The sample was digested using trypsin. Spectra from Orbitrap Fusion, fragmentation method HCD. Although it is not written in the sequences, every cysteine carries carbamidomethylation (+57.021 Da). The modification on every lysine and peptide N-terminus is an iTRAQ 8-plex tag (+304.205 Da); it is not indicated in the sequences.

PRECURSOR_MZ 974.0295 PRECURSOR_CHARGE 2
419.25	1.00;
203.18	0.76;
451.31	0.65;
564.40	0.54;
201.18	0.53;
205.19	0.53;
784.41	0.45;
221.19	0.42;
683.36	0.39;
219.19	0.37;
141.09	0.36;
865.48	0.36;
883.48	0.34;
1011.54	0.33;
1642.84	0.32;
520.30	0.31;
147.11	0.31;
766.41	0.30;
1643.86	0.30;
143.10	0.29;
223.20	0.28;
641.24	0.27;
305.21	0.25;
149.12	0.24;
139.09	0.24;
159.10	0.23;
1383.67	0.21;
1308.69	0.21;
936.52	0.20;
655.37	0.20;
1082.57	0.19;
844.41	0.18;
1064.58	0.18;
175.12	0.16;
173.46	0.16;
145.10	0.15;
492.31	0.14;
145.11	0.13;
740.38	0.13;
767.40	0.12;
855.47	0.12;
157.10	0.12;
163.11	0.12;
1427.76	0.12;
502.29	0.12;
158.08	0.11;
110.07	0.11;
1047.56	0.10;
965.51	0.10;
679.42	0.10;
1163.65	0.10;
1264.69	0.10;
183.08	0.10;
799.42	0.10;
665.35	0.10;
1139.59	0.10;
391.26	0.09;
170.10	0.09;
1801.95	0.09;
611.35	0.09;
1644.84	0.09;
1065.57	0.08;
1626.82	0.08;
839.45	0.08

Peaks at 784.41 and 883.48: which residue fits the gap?
For a gap of 99.07, the match is valine (V), with residue mass 99.07.

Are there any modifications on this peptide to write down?
The answer is no.

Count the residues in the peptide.
Residue count: 12.

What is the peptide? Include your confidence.
NTYTVQAGEDLK
Reliability: 99%

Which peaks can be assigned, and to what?
391.26 [a1], 419.25 [b1], 451.31 [y1], 492.31 [a2], 502.29 [b2-H2O], 520.30 [b2], 564.40 [y2], 655.37 [a3], 665.35 [b3-H2O], 679.42 [y3], 683.36 [b3], 766.41 [b4-H2O], 767.40 [b4-NH3], 784.41 [b4], 865.48 [y5], 883.48 [b5], 936.52 [y6], 965.51 [precursor-NH3 2+], 1011.54 [b6], 1047.56 [y7-NH3], 1064.58 [y7], 1082.57 [b7], 1139.59 [b8], 1163.65 [y8], 1264.69 [y9], 1383.67 [b10], 1427.76 [y10]

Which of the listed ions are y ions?
y1, y2, y3, y5, y6, y7, y8, y9 and y10.

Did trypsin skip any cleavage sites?
None.

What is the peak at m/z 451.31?
The ion at m/z 451.31 is y1, corresponding to the last residue (K), charge 1+.

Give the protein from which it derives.
Titin (A0A480SN35), residues 19094 to 19105; number of other genes with the same peptide: 19.